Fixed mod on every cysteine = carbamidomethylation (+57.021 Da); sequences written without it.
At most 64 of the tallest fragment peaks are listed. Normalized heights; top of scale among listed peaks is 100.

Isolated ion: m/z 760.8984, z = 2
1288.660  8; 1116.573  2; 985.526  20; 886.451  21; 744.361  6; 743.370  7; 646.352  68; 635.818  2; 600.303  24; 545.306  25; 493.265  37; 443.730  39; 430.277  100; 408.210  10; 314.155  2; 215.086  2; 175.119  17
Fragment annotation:
b8^2: 443.730
b9^2: 493.265
b11-H2O^2: 600.303
b8: 886.451
b9: 985.526
b7^2: 408.210
b12: 1288.660
b12-H2O^2: 635.818
b10: 1116.573
Hits:
  QRPAYQAAVMTALT (prob. 90%)
Precursor error: +0.4 ppm | Intensity explained: 42% | Backbone bonds with an ion: 5 of 13 | Source protein: Glutathione S-transferase reducing arsenate to arsenite (gstB, Q88LN5) | Location: 194-207 | Protein's organism: Pseudomonas putida

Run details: The sample analysed here came from Pseudomonas putida KT2440. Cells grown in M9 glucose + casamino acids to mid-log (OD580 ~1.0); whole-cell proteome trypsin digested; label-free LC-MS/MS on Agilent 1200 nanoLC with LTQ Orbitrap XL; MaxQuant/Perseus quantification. Conditions of this sample: strain: PaW85 (KT2440 isogenic); material: whole cells; genotype: rluA deletion; medium: M9 glucose + casamino acids; time: mid-log phase. Digestion: trypsin. Note that the instrument was LTQ Orbitrap XL.